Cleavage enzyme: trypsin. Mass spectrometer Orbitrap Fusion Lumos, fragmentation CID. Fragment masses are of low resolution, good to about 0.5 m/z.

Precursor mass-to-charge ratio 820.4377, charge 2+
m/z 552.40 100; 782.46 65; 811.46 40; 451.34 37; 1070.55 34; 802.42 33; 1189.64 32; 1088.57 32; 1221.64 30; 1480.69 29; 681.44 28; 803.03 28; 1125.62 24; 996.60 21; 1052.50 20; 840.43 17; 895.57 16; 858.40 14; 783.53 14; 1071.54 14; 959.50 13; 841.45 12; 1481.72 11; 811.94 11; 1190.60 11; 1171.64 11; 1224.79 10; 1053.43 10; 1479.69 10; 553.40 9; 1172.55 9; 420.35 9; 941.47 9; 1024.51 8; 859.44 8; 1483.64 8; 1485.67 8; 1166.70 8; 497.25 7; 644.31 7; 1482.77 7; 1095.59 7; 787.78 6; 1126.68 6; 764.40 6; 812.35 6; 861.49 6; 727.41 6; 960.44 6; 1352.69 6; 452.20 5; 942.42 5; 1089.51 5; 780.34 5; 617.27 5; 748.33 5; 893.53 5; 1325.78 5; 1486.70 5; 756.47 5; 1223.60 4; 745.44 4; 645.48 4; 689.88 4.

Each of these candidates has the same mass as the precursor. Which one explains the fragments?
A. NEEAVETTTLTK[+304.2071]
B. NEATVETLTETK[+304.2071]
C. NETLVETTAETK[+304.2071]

Result: B, NEATVETLTETK[+304.2071].

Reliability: secure
Identified fragments:
  451.34 y1
  452.20 y1+i
  497.25 b5-H2O
  552.40 y2
  553.40 y2+i
  644.31 b6
  645.48 b6+i
  681.44 y3
  689.88 y10-H2O^2
  727.41 b7-H2O
  745.44 b7
  764.40 y4-H2O
  782.46 y4
  783.53 y4+i
  811.46 precursor-H2O^2
  840.43 b8-H2O
  858.40 b8
  859.44 b8+i
  895.57 y5
  941.47 b9-H2O
  959.50 b9
  960.44 b9+i
  996.60 y6
  1070.55 b10-H2O
  1088.57 b10
  1089.51 b10+i
  1125.62 y7
  1126.68 y7+i
  1171.64 b11-H2O
  1189.64 b11
  1190.60 b11+i
  1224.79 y8
  1325.78 y9